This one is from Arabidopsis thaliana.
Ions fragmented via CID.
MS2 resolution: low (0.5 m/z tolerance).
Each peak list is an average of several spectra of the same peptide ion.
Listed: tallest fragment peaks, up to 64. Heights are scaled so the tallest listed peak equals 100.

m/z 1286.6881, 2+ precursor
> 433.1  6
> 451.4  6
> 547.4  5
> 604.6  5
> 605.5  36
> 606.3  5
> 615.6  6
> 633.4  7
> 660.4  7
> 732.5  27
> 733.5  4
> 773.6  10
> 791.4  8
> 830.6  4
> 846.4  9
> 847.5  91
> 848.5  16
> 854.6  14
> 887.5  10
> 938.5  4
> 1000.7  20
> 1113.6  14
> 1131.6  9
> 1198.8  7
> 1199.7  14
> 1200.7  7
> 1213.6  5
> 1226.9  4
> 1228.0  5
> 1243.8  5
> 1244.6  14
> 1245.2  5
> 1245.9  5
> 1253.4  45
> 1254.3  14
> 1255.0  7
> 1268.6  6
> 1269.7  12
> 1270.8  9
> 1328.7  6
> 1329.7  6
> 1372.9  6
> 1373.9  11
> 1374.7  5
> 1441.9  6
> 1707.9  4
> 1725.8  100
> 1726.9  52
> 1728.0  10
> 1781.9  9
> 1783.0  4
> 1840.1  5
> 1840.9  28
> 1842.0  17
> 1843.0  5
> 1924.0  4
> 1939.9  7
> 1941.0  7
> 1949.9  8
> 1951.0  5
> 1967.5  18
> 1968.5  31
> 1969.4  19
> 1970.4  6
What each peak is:
* 451.4 = y1
* 791.4 = y4
* 938.5 = y5
* 1199.7 = y7
* 1328.7 = y8
* 1441.9 = y9
* 1725.8 = y13
* 1840.9 = y14
* 633.4 = b3
* 732.5 = b4
* 847.5 = b5
* 1131.6 = b9
* 1244.6 = b10
* 1373.9 = b11
* 1781.9 = b14
* 773.6 = y4-H2O
* 1707.9 = y13-H2O
* 854.6 = y13-H2O++
* 615.6 = b3-H2O
* 830.6 = b5-NH3
* 887.5 = b6-NH3
* 1000.7 = b8-H2O
* 1113.6 = b9-H2O
* 1226.9 = b10-H2O
* 1949.9 = b15-H2O
* 605.5 = y3 or a3
* 733.5 = b4 iso1
* 848.5 = b5 iso1
* 1200.7 = y7 iso1
* 1329.7 = y8 iso1
* 1374.7 = b11 iso1
* 1726.9 = y13 iso1
* 1783.0 = b14 iso1
* 1842.0 = y14 iso1
Suggested sequence: (itraq8)-QSLVN(deam)GGGIIETC(cam)FWPGK(itraq8), confident
Molecular formula: C102[13C]14H182N28[15N]2O33S | Monoisotopic mass: 2571.3617 Da | Explained intensity: 67% | From protein: Lipoxygenase 2, chloroplastic (LOX2, P38418) | Position in protein: 599-616